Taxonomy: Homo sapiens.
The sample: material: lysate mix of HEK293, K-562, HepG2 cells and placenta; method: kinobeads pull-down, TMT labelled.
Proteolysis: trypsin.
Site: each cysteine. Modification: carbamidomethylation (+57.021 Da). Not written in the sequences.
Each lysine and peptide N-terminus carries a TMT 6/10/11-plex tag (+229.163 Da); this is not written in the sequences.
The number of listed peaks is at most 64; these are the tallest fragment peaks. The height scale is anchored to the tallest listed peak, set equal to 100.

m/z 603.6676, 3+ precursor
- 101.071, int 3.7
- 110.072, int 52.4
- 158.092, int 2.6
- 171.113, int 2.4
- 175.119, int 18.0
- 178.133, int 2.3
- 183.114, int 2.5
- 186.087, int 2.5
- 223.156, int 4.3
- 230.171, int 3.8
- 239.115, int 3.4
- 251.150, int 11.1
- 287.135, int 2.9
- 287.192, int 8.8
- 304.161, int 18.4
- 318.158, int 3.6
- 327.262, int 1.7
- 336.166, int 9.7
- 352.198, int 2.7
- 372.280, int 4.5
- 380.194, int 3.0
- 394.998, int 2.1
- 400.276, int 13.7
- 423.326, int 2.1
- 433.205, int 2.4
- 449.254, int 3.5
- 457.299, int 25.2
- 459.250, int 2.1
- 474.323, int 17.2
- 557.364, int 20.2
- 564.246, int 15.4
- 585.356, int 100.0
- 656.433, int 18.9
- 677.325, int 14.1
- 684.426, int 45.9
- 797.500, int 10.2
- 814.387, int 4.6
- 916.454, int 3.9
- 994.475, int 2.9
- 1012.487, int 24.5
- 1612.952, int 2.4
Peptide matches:
1. GIGQVLPTHLMEER	very strong
Modified residues: only the fixed ones
Elemental formula: C76[13C]4H134N21[15N]O23S
Mass error: -0.4 ppm
Matched intensity: 92%
Species: Homo sapiens
Fragment assignments: 585.356 = b4, 110.072 = Imm-H, 684.426 = b5, 457.299 = b3, 1012.487 = y8, 557.364 = a4, 656.433 = a5, 304.161 = y2, 175.119 = y1, 564.246 = y4, 677.325 = y5, 400.276 = b2, 251.150 = internal HL, 797.500 = b6, 336.166 = internal PTH, 287.192 = b1, 814.387 = y6, 372.280 = a2, 223.156 = internal HL-CO, 230.171 = whole tag, 101.071 = Imm-Q, 318.158 = internal PTH-H2O, 449.254 = internal LPTH, 239.115 = internal TH, 994.475 = y8-H2O, 287.135 = y2-NH3, 352.198 = internal THL, 158.092 = y1-NH3, 186.087 = internal GQ, 433.205 = y3, 171.113 = internal IG